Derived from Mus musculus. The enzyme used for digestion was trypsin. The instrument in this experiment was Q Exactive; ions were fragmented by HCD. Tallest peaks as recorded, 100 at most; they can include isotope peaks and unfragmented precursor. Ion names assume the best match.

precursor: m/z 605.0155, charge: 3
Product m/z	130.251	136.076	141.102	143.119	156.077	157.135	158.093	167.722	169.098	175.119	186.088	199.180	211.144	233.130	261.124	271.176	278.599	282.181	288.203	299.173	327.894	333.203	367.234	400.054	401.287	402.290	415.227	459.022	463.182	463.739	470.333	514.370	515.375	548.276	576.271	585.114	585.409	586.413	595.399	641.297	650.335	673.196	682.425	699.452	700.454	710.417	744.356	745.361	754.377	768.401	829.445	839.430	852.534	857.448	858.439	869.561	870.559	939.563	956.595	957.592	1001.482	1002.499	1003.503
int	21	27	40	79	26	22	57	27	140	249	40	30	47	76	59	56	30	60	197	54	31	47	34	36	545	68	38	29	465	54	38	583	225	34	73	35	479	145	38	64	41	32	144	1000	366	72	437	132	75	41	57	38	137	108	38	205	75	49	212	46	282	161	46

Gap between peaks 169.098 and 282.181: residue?
Delta = 113.083; match: leucine or isoleucine (L/I) (residue mass 113.084).

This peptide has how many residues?
It has 17 residues.

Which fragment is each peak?
136.076,Imm-Y
141.102,a2
158.093,y1-NH3
169.098,b2
175.119,y1
186.088,internal NA
211.144,internal PL
233.130,internal PY-CO
261.124,internal PY
271.176,y2-NH3
282.181,b3
288.203,y2
299.173,internal LNA
401.287,y3
402.290,y3 M+1
463.182,internal PYSD
514.370,y4
515.375,y4 M+1
576.271,internal PYSDI
585.409,y5
586.413,y5 M+1
682.425,y6-NH3
699.452,y6
700.454,y6 M+1
744.356,b7
745.361,b7 M+1
829.445,a8
839.430,b8-H2O
852.534,y8-NH3
857.448,b8
869.561,y8
870.559,y8 M+1
939.563,y9-NH3
956.595,y9
957.592,y9 M+1
1001.482,b10

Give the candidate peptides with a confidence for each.
APLPYSDISGLNALLLR (0.99)